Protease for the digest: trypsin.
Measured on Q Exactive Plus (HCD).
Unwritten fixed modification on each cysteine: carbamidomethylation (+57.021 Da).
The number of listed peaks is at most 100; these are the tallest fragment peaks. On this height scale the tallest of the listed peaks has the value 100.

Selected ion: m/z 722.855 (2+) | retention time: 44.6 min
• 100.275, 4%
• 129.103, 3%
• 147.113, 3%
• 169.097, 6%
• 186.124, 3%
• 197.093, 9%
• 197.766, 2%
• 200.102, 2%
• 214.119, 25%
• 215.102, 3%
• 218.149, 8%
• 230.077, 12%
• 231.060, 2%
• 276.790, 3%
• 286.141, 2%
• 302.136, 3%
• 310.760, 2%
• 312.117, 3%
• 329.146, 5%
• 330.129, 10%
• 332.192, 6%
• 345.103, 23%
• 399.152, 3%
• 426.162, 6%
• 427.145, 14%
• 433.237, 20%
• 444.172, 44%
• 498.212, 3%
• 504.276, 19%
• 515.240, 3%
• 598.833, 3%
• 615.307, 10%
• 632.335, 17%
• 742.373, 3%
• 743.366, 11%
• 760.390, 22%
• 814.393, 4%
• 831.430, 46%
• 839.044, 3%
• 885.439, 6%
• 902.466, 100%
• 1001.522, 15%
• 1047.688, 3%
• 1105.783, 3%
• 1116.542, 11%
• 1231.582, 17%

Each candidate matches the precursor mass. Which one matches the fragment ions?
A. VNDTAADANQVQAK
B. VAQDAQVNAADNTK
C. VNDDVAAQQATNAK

Candidate C: VNDDVAAQQATNAK. In terms of matched b and y ions, the counts are 6 for A, 1 for B and 15 for C.

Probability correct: 0.99
Fragment annotation: 147.113 y1 | 218.149 y2 | 332.192 y3 | 433.237 y4 | 504.276 y5 | 632.335 y6 | 760.390 y7 | 831.430 y8 | 902.466 y9 | 1001.522 y10 | 1116.542 y11 | 1231.582 y12 | 214.119 b2 | 329.146 b3 | 444.172 b4 | 129.103 y1-H2O | 615.307 y6-NH3 | 742.373 y7-H2O | 743.366 y7-NH3 | 814.393 y8-NH3 | 885.439 y9-NH3 | 197.093 b2-NH3 | 312.117 b3-NH3 | 426.162 b4-H2O | 427.145 b4-NH3 | 186.124 a2 | 200.102 internal AQ | 215.102 internal DV | 230.077 internal ND | 231.060 internal DD | 286.141 internal DVA | 330.129 internal DDV | 345.103 internal NDD